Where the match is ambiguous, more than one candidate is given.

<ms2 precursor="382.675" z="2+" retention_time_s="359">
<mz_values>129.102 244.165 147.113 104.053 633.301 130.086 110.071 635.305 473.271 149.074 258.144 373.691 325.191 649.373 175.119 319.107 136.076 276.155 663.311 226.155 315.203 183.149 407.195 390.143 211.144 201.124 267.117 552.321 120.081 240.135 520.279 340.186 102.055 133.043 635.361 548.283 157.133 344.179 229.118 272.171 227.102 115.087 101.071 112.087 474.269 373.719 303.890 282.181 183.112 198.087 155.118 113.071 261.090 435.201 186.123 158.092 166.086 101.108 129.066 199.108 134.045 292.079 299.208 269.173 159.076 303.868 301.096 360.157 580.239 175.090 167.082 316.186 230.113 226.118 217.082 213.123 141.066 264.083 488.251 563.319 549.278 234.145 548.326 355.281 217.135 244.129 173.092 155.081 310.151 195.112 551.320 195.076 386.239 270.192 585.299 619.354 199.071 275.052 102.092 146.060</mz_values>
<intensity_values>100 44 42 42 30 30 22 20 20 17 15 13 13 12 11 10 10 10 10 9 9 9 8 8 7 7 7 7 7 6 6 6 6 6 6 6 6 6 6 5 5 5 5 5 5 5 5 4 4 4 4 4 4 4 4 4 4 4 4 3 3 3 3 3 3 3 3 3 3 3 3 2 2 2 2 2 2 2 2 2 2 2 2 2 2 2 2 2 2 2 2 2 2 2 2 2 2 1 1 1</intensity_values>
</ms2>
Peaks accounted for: 147.113 -> y1, 244.165 -> y2, 315.203 -> y3, 386.239 -> y4, 473.271 -> y5, 633.301 -> y6, 292.079 -> b2, 129.102 -> y1-H2O, 130.086 -> y1-NH3, 226.155 -> y2-H2O, 264.083 -> a2, 230.113 -> int. SAA, 240.135 -> int. AAP, 301.096 -> int. C[Carbamidomethyl]SA-H2O, 319.107 -> int. C[Carbamidomethyl]SA, 390.143 -> int. C[Carbamidomethyl]SAA, 101.108 -> Imm-K, 104.053 -> Imm-M, 133.043 -> Imm-C(cam)
Assignment: MC[Carbamidomethyl]SAAPK, probability 99%
Mods: carbamidomethylation on C2 | Share of listed intensity explained: 47% | Taxon: Homo sapiens | Observed mass: 763.335 Da | Residues the ladder does not order: none

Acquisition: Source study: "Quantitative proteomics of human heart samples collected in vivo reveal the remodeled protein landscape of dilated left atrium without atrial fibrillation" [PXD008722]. This one is from Homo sapiens. Sample conditions: material: right atrium biopsy; clinical group: mitral valve regurgitation; fraction: 7. The protein sample was treated with trypsin for digestion. Instrument and fragmentation method: Q Exactive, HCD.